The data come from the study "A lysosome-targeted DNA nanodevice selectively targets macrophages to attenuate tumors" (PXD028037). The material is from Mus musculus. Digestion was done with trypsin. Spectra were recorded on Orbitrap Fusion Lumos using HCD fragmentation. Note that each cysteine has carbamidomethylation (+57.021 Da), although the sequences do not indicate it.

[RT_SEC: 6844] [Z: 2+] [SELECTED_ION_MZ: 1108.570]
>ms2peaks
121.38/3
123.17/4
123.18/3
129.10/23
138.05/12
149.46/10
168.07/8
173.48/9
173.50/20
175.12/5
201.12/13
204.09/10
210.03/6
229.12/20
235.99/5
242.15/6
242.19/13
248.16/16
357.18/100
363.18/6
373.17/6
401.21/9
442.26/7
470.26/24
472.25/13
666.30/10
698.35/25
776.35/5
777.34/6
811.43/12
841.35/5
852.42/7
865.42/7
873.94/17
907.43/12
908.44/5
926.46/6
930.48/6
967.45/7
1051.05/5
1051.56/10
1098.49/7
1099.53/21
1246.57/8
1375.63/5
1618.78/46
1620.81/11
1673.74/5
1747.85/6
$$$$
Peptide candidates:
* DLQIKPGESLEVIQSTDDTK (fairly high)
Molecular formula: C94H158N24O37
Monoisotopic mass: 2215.1220 Da
Bond coverage: 9 of 19
Protein: FYN-binding protein 1 (Fyb1, O35601)
Residues: 762-781
Taxon: Mus musculus
Stretches of unproven order: P6-V12, I13-Q14, S15-D17, T19-K20
Explained peaks: y1-H2O 129.10; a2 201.12; b2 229.12; int. IK 242.19; y2 248.16; b3 357.18; y3 363.18; a4 442.26; b4 470.26; y6 666.30; y7-H2O 776.35; y16-NH3^2 865.42; y16^2 873.94; y8 907.43; y17^2 930.48; y19^2 1051.05; y19^2 13C 1051.56; y15 1618.78